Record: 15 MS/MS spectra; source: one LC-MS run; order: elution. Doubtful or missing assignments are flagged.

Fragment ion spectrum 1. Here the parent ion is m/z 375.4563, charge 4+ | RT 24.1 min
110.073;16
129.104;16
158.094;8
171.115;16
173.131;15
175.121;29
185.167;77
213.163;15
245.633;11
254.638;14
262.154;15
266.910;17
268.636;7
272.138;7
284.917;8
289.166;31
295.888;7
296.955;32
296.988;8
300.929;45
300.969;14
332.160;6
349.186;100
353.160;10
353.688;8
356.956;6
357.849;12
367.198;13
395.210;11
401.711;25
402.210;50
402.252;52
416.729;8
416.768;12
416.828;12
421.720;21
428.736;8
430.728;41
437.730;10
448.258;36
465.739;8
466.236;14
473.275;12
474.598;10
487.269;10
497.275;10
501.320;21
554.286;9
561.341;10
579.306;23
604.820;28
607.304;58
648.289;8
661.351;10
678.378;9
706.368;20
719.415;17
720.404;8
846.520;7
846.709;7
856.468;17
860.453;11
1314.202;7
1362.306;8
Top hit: unknown

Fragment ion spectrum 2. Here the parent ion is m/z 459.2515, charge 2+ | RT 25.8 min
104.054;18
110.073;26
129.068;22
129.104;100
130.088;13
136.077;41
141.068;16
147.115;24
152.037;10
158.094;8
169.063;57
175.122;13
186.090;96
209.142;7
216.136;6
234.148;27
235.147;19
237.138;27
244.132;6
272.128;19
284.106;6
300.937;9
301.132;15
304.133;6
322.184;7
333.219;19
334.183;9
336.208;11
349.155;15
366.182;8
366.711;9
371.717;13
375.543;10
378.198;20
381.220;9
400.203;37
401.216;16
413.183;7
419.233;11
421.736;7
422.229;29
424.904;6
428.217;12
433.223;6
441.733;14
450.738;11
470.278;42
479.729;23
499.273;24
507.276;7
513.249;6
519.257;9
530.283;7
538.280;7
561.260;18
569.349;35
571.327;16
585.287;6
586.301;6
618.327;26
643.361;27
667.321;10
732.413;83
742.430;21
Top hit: GQYVHVSK
Estimated confidence: 99%
Modifications: none | Calculated mass: 916.4767 Da | Precursor mass error: +12.8 ppm | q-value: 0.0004 | Protein match: dextransucrase (KIJ07_01180, A0ABS7V231) | Protein's organism: Leuconostoc gelidum | Termini: one end was not made by the enzyme | Order not fixed by the main ion series: G1-Q2
Fragment matches: imm. H 110.073; y1-H2O 129.104; y1-NH3 130.088; imm. Y 136.077; y1 147.115; a2 158.094; b2-NH3 169.063; b2 186.090; int(VH-CO) 209.142; y2-H2O 216.136; y2 234.148; int(VH) 237.138; y3 333.219; int(VHV) 336.208; b3 349.155; y6 2+ 366.711; int(YVH) 400.203; y7-H2O 2+ 421.736; y7-NH3 2+ 422.229; precursor-NH3 2+ 450.738; y4 470.278; int(YVHV) 499.273; y5 569.349; b5 585.287; y6 732.413

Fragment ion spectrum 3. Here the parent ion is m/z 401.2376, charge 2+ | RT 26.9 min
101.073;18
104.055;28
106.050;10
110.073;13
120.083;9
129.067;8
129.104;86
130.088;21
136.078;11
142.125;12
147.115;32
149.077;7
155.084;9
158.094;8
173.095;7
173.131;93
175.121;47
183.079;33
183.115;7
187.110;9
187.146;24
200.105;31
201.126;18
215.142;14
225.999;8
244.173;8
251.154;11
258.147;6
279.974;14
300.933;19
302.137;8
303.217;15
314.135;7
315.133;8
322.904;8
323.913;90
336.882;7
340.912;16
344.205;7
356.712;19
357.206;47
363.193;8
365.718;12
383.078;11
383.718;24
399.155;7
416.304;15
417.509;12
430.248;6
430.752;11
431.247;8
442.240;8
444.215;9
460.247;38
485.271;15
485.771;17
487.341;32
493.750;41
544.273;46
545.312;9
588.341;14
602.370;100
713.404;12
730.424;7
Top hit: AQDALKR
Estimated confidence: 99%
Modifications: none | Calculated mass: 800.4505 Da | Precursor mass error: +12.7 ppm | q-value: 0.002 | Termini: one end was not made by the enzyme | Order not fixed by the main ion series: none
Fragment matches: imm. Q 101.073; y1-NH3 158.094; y1 175.121; b2-NH3 183.079; b2 200.105; y4 2+ 244.173; y2 303.217; b3 315.133; y6-H2O 2+ 356.712; y6-NH3 2+ 357.206; y6 2+ 365.718; y3 416.304; y4 487.341; y5 602.370; y6-NH3 713.404; y6 730.424

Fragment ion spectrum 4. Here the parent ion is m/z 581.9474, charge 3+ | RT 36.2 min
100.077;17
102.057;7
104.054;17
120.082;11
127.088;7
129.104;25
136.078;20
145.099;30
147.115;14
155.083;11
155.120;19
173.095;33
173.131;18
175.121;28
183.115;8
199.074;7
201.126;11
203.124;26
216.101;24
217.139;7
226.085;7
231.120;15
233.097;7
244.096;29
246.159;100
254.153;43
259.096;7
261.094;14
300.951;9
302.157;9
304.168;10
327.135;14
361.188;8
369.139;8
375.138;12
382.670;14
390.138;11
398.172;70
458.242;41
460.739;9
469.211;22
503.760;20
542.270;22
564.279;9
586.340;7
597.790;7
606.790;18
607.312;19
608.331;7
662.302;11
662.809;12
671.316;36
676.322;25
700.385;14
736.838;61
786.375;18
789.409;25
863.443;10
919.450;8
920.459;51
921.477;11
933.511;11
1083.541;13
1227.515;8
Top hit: ATVMEEYGYNKPN(+0.98)AR
Estimated confidence: 99%
Modifications: deamidation on N13 | Calculated mass: 1742.7934 Da | Precursor mass error: +15.5 ppm | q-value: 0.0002 | Order not fixed by the main ion series: A1-T2
Fragment matches: imm. E 102.057; imm. M 104.054; imm. Y 136.078; a2 145.099; b2-H2O 155.083; b2 173.095; int(TV-CO) 173.131; y1 175.121; int(TV-H2O) 183.115; int(TV) 201.126; int(VM-CO) 203.124; int(VM) 231.120; int(ME-CO) 233.097; y2 246.159; b3-H2O 254.153; int(EE) 259.096; int(ME) 261.094; y3 361.188; int(MEE) 390.138; y4 458.242; y8 2+ 460.739; y9 2+ 542.270; y5 586.340; y10-H2O 2+ 597.790; y10 2+ 606.790; y11-H2O 2+ 662.302; y11-NH3 2+ 662.809; y11 2+ 671.316; y6 700.385; y12 2+ 736.838; y13 2+ 786.375; y7 863.443; y8 920.459; y9 1083.541

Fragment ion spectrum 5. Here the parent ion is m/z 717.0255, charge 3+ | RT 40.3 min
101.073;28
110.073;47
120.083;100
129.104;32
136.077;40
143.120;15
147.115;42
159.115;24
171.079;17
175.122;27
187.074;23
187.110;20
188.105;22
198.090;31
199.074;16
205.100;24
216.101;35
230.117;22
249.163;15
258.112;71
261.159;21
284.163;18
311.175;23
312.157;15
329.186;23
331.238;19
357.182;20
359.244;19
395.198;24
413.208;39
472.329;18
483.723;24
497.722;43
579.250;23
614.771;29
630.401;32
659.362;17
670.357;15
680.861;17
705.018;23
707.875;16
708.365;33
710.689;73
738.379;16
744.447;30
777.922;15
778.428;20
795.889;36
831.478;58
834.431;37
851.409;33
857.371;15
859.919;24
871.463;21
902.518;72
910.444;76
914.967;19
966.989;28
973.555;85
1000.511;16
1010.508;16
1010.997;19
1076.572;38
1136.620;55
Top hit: QSITQDDSHYAASNGTLALR at M+1
Estimated confidence: 99%
Modifications: none | Calculated mass: 2147.0243 Da | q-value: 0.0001 | Order not fixed by the main ion series: S8-H9, G15-T16, A18-L19
Fragment matches: a1 101.073; imm. H 110.073; imm. Y 136.077; y1 175.122; a2 188.105; b2-H2O 198.090; b2-NH3 199.074; b2 216.101; int(TQ) 230.117; b3-H2O 311.175; b3-NH3 312.157; b3 329.186; y3 359.244; b4-NH3 413.208; y4 472.329; b9-H2O 2+ 497.722; b10-H2O 2+ 579.250; b11-H2O 2+ 614.771; y6 630.401; y13 2+ 680.861; precursor-H2O 3+ 710.689; y14 2+ 738.379; y7 744.447; y15 2+ 795.889; y8 831.478; y16-NH3 2+ 851.409; b8-H2O 857.371; y16 2+ 859.919; y9 902.518; y17 2+ 910.444; y18 2+ 966.989; y10 973.555; y19 2+ 1010.508; y11 1136.620

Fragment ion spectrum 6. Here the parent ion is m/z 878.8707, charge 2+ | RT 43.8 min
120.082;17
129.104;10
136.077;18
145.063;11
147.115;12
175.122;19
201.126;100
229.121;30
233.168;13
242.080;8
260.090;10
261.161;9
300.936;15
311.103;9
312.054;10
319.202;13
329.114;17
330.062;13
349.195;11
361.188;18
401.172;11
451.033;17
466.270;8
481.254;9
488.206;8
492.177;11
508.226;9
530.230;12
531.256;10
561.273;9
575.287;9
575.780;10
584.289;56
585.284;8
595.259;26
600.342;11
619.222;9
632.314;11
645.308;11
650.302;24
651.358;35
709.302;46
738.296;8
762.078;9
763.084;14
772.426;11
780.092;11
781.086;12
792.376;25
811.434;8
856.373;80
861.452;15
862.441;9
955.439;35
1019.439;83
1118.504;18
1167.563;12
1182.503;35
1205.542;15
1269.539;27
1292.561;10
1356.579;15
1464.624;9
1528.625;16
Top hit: DLN(+0.98)GSSYYFNSM(+15.99)GER
Estimated confidence: 98%
Modifications: deamidation on N3 and oxidation on M12 | Calculated mass: 1755.7046 Da | Precursor mass error: +12.6 ppm | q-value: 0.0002 | Protein match: dextransucrase (KIJ07_01180, A0ABS7V231) | Protein's organism: Leuconostoc gelidum | Order not fixed by the main ion series: D1-L2, N3-G4, G13-E14
Fragment matches: imm. F 120.082; imm. Y 136.077; int(GS) 145.063; y1 175.122; a2 201.126; b2 229.121; int(N(+0.98)GS-H2O) 242.080; int(N(+0.98)GS) 260.090; y3 361.188; b4 401.172; b5 488.206; y4 508.226; y5-CH4SO 531.256; y5 595.259; y6-CH4SO 645.308; y6 709.302; y7-CH4SO 792.376; y7 856.373; y8-CH4SO 955.439; y8 1019.439; y9-CH4SO 1118.504; y9 1182.503; y10-CH4SO 1205.542; y10 1269.539; y11 1356.579; y13-CH4SO 1464.624; y13 1528.625

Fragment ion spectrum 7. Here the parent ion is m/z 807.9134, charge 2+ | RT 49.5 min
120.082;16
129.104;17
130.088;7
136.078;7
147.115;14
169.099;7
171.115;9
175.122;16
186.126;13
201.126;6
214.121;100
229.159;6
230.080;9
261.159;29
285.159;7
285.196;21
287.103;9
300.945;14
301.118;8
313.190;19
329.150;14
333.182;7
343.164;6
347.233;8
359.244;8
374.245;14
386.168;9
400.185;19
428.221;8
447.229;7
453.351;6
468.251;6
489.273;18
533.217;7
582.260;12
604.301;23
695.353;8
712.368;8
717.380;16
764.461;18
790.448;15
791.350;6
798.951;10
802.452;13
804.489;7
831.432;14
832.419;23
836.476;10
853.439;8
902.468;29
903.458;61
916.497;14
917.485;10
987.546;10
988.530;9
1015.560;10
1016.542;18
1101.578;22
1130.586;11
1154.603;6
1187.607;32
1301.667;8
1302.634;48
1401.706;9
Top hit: GGVVDGNIAN(+0.98)LDDINK
Estimated confidence: 90%
Could also be: GGVVDGN(+0.98)IANLDDINK, 5%
The peaks do not settle the modification site.
Modifications: deamidation on N10 | Calculated mass: 1613.7897 Da | Precursor mass error: +14.0 ppm | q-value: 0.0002 | Order not fixed by the main ion series: G1-V3
Fragment matches (first sequence): y1-H2O 129.104; y1-NH3 130.088; y1 147.115; a3 186.126; b3 214.121; y2 261.159; int(GNI) 285.159; a4 285.196; int(DGN) 287.103; b4 313.190; int(DIN) 343.164; y3 374.245; int(DGNI) 400.185; b5 428.221; y4 489.273; b7-NH3 582.260; y5 604.301; b8-NH3 695.353; b8 712.368; y6 717.380; y7 832.419; y8 903.458; y9 1016.542; y10 1130.586; y11 1187.607; y12 1302.634; y13 1401.706

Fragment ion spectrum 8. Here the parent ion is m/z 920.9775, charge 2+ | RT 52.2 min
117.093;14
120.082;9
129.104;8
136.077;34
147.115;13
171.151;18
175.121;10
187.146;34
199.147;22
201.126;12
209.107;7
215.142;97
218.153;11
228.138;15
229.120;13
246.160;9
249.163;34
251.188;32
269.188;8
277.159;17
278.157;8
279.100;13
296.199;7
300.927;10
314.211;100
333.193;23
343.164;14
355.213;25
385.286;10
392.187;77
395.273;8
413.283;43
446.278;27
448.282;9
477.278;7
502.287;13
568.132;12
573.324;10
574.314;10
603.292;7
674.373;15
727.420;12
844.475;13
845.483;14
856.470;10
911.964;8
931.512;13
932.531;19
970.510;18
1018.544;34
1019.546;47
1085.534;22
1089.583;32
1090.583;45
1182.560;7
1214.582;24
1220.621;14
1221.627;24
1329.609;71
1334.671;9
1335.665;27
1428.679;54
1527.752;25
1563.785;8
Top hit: TLVVVDEDNEN(-17.03)AILSAR
Estimated confidence: 70%
Fragment matches: int(VV-CO) 171.151; y1 175.121; a2 187.146; int(VV) 199.147; int(LS) 201.126; b2 215.142; y2 246.160; b3-H2O 296.199; b3 314.211; y3 333.193; a4 385.286; b4-H2O 395.273; b4 413.283; y4 446.278; y7 727.420; y8 856.470; y9 970.510; y10 1085.534; y11 1214.582; y12 1329.609; y13 1428.679; y14 1527.752

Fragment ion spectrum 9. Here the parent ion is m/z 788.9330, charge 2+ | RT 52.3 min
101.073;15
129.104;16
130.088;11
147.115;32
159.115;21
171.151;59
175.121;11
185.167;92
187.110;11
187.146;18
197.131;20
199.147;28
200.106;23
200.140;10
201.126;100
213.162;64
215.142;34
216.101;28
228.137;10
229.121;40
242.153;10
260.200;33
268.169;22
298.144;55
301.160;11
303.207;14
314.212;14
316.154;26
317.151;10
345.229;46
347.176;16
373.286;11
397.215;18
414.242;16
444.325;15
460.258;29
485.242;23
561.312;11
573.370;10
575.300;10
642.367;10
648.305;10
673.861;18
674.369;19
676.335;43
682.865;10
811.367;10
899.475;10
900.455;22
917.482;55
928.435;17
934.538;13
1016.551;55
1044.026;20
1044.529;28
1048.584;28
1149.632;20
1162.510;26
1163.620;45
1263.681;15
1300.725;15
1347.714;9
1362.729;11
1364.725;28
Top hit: LTAQFVQITDN(+0.98)GLR
Estimated confidence: 99%
Modifications: deamidation on N11 | Calculated mass: 1575.8257 Da | Precursor mass error: +16.3 ppm | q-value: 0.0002 | Order not fixed by the main ion series: L1-T2, A3-Q4, Q7-I8, T9-D10, G12-L13
Fragment matches: imm. Q 101.073; y1 175.121; a2 187.146; b2-H2O 197.131; b2 215.142; b3-H2O 268.169; y3 345.229; int(AQF) 347.176; b4-NH3 397.215; b4 414.242; y4 460.258; b5 561.312; b6-H2O 642.367; y6 676.335; y8-H2O 899.475; y8-NH3 900.455; y8 917.482; y9 1016.551; y10 1163.620; y12 1362.729

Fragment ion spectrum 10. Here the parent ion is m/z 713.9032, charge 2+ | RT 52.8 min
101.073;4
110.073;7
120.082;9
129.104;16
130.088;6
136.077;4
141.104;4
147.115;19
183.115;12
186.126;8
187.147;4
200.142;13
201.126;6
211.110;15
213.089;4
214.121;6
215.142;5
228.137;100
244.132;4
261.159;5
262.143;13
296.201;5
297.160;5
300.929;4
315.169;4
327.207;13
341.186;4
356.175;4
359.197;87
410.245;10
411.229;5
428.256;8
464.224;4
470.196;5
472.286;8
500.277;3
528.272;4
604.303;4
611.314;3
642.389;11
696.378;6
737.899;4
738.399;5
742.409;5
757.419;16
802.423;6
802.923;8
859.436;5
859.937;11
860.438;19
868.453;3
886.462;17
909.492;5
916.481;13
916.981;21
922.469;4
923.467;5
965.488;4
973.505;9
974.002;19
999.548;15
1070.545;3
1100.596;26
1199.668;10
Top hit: INVTLEN(+0.98)GLIPDK
Estimated confidence: 99%
Modifications: deamidation on N7 | Calculated mass: 1425.7715 Da | Precursor mass error: +14.2 ppm | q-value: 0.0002 | Order not fixed by the main ion series: I1-N2, G8-L9
Fragment matches: y1-H2O 129.104; y1-NH3 130.088; y1 147.115; int(VT-H2O) 183.115; int(NV-CO) 186.126; int(TL-CO) 187.147; a2 200.142; int(VT) 201.126; b2-NH3 211.110; int(PD) 213.089; int(NV) 214.121; int(TL) 215.142; b2 228.137; y2-H2O 244.132; y2 262.143; int(NVT-H2O) 297.160; int(NVT) 315.169; b3 327.207; y3-H2O 341.186; y3 359.197; b4-H2O 410.245; b4-NH3 411.229; b4 428.256; y4 472.286; y9 2+ 500.277; y6 642.389; y7 757.419; y8-H2O 868.453; y8 886.462; y9 999.548; y10 1100.596; y11 1199.668

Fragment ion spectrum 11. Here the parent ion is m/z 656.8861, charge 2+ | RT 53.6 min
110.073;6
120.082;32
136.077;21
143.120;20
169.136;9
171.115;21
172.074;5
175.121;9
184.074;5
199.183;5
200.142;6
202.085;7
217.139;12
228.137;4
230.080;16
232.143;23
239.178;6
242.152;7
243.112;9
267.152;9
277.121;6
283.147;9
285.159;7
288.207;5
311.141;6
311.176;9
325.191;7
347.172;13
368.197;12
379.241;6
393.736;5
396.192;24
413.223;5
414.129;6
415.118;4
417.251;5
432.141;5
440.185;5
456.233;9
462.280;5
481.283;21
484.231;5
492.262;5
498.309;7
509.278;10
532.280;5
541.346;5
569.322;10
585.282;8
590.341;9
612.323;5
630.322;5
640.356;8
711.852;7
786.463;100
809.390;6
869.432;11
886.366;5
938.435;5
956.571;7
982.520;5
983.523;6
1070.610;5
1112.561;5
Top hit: GLANGIPVGAMLAK at M+1
Estimated confidence: 90%
Modifications: none | Calculated mass: 1310.7380 Da | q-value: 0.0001 | Order not fixed by the main ion series: G1-L2, P7-V8, G9-A10, M11-K14
Fragment matches: a2 143.120; b2 171.115; y2-H2O 200.142; int(VGA) 228.137; b3 242.152; int(ANG) 243.112; int(NGI) 285.159; int(PVGA) 325.191; y8 2+ 393.736; b5-NH3 396.192; b5 413.223; int(PVGAM) 456.233; y4 462.280; b6-NH3 509.278; int(PVGAML) 569.322; y6 590.341; y8 786.463; y10 956.571; y11 1070.610

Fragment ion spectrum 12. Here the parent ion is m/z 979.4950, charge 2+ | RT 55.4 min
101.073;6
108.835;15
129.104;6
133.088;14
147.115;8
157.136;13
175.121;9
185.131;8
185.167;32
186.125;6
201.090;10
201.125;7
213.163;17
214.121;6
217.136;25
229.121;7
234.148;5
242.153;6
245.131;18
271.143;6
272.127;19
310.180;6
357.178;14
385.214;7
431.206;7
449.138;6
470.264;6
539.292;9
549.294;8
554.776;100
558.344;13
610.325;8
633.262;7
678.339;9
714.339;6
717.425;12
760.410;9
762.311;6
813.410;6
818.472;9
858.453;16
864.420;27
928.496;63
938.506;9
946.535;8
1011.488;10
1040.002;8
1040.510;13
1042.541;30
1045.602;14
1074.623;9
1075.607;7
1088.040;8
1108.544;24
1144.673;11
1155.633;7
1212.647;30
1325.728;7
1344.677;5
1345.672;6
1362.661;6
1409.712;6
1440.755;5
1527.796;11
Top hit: AIN(+0.98)MSDLGLNPASDGNIVR
Estimated confidence: 95%
Modifications: deamidation on N3 | Calculated mass: 1956.9575 Da | Precursor mass error: +9.2 ppm | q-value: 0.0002 | Order not fixed by the main ion series: A1-I2, N3-M4, P11-A12, S13-D14, G15-V18
Fragment matches: a2 157.136; y1 175.121; b2 185.131; int(N(+0.98)MSD) 449.138; y5 558.344; b6 633.262; y7 760.410; y9 928.496; y10 1042.541; y11 1155.633; y12 1212.647; y13 1325.728; y14 1440.755; y15 1527.796

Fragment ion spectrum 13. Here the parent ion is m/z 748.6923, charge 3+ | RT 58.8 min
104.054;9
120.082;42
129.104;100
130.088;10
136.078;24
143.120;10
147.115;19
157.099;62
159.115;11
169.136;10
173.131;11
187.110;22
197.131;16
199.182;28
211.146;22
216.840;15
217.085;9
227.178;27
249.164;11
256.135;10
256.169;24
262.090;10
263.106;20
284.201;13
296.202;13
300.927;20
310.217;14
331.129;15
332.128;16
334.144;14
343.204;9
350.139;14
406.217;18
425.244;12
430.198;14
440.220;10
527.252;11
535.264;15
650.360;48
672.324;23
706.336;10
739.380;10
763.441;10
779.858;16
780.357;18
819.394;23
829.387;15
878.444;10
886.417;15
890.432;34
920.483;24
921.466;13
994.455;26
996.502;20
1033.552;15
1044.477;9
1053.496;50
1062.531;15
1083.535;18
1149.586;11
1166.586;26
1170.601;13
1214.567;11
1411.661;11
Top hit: GVVSENVM(+15.99)NMLYAFHEGMAK at M+1
Estimated confidence: 98%
Modifications: oxidation on M8 | Calculated mass: 2242.0221 Da | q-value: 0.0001 | Protein match: Metaphase chromosome protein 1 (C122C_1008, A0A9Q3SXT5) | Protein's organism: Leuconostoc gasicomitatum | Order not fixed by the main ion series: G1-V2, N9-M10, G17-A19
Fragment matches: imm. M 104.054; imm. F 120.082; a2 129.104; y1-NH3 130.088; imm. Y 136.078; y1 147.115; b2 157.099; int(VS-CO) 159.115; int(VS) 187.110; int(SE) 217.085; b3 256.169; int(M(+15.99)N) 262.090; int(SEN) 331.129; b4 343.204; y4 406.217; int(VSEN) 430.198; y9 2+ 527.252; y5 535.264; y6 672.324; y12 2+ 706.336; y13 2+ 779.858; y13 2+ isotope 780.357; y7 819.394; y14 2+ 829.387; y15 2+ 886.417; y8 890.432; y17 2+ 994.455; y9 1053.496; y10 1166.586; y12 1411.661

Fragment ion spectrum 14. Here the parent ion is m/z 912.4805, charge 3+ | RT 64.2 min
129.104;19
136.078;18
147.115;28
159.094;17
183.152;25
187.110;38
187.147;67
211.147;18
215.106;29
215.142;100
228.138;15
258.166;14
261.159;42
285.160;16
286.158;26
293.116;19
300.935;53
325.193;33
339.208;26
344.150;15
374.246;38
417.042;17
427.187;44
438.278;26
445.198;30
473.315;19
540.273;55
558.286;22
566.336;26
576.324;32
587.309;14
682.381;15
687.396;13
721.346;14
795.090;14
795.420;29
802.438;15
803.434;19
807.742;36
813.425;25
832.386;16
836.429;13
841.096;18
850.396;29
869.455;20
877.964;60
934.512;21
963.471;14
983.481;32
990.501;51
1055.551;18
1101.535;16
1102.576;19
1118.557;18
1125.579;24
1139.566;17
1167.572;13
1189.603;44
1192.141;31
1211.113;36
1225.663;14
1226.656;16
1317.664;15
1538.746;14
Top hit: DVETLYEIP(+15.99)LNLQAQGMDDVVLNK at M+2
Estimated confidence: 90%
Modifications: oxidation on P9 | Calculated mass: 2732.3579 Da | Order not fixed by the main ion series: D1-V2, P9-L10, N11-L12, Q13-A14, G16-M17, D19-V20
Fragment matches: y1-H2O 129.104; imm. Y 136.078; y1 147.115; a2 187.110; b2 215.106; y2 261.159; b3 344.150; y3 374.246; b4-H2O 427.187; b4 445.198; y4 473.315; b5-H2O 540.273; b5 558.286; y6 687.396; b6 721.346; y7 802.438; b7-H2O 832.386; b7 850.396; b8 963.471; y9 990.501; y10-NH3 1101.535; y10 1118.557; b10 1189.603; y12 1317.664

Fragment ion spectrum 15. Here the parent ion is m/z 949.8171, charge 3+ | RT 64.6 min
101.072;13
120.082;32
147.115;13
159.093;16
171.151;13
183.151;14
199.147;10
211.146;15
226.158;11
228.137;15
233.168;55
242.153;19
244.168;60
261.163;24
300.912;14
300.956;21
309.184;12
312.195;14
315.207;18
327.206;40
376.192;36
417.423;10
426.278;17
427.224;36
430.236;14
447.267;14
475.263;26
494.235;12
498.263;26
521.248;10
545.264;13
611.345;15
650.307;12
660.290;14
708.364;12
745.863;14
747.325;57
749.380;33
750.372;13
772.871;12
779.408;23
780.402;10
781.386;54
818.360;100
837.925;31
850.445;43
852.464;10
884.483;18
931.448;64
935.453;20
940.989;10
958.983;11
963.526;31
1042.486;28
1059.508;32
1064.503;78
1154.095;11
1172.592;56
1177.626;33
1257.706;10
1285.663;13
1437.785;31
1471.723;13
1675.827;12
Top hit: ANAHAGQVWEPLTDAIIQIASDDDAPK at M+1
Estimated confidence: 99%
Modifications: none | Calculated mass: 2845.3883 Da | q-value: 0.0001 | Protein match: Uracil-DNA glycosylase (ung, A0ABP2AZ73) | Protein's organism: Leuconostoc gasicomitatum | Order not fixed by the main ion series: A1-Q7, P11-D14
Fragment matches: imm. Q 101.072; y1 147.115; imm. W 159.093; int(PL-CO) 183.151; int(PL) 211.146; y2-H2O 226.158; int(QV) 228.137; int(IQ) 242.153; y2 244.168; int(PLT) 312.195; y3 315.207; int(AIIQ) 426.278; int(PLTD) 427.224; y4 430.236; int(PLTDA) 498.263; y10-H2O 2+ 521.248; y5 545.264; int(PLTDAI) 611.345; b7 650.307; y6 660.290; b14 2+ 745.863; y7 747.325; b8 749.380; b15-NH3 2+ 772.871; b15 2+ 781.386; y8 818.360; b16 2+ 837.925; y9 931.448; b9 935.453; y10-NH3 1042.486; y10 1059.508; b10 1064.503; y21-H2O 2+ 1154.095; y11 1172.592

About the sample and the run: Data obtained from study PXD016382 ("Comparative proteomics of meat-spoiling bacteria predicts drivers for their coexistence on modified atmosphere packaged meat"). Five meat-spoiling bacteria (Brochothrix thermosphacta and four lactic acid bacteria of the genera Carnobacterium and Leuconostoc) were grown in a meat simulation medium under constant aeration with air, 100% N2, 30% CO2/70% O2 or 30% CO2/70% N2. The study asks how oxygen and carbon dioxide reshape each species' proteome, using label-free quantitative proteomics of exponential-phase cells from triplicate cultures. Experimental condition: material: bacterial cells; medium: meat simulation medium; time: exponential growth phase. Digest: trypsin. Which instrument and fragmentation? Q Exactive HF-X and HCD.